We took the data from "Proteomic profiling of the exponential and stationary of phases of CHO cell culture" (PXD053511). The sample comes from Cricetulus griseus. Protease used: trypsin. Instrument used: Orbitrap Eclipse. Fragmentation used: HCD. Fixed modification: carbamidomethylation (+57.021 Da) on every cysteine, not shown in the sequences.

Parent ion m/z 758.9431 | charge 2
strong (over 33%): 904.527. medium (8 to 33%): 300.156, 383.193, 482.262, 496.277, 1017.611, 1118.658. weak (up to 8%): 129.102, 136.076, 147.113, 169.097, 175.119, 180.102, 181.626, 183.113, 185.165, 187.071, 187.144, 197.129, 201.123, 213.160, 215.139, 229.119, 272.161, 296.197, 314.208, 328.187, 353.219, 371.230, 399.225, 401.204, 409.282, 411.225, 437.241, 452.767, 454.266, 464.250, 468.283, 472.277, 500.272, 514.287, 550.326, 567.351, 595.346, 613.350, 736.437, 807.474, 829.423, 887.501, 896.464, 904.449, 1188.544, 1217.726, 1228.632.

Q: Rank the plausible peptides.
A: ADLVTIPAYVTVVR
P(correct): 99%

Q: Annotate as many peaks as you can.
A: 904.527 y8 | 1118.658 y10 | 300.156 b3 | 482.262 b5-H2O | 1017.611 y9 | 595.346 b6-H2O | 500.272 b5 | 175.119 y1 | 399.225 b4 | 1217.726 y11 | 296.197 int LVT-H2O | 371.230 a4 | 452.767 y8^2+ | 185.165 int LV-CO | 215.139 int TI | 272.161 a3 | 201.123 int VT | 136.076 imm(Y) | 187.144 int TI-CO | 213.160 int LV | 197.129 int TI-H2O | 807.474 y7 | 736.437 y6 | 229.119 int DL | 613.350 b6 | 187.071 b2 | 314.208 int LVT | 887.501 y8-NH3 | 328.187 int DLV | 183.113 int VT-H2O | 472.277 a5 | 169.097 int PA

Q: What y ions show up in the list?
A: y1, y6, y7, y8, y9, y10 and y11.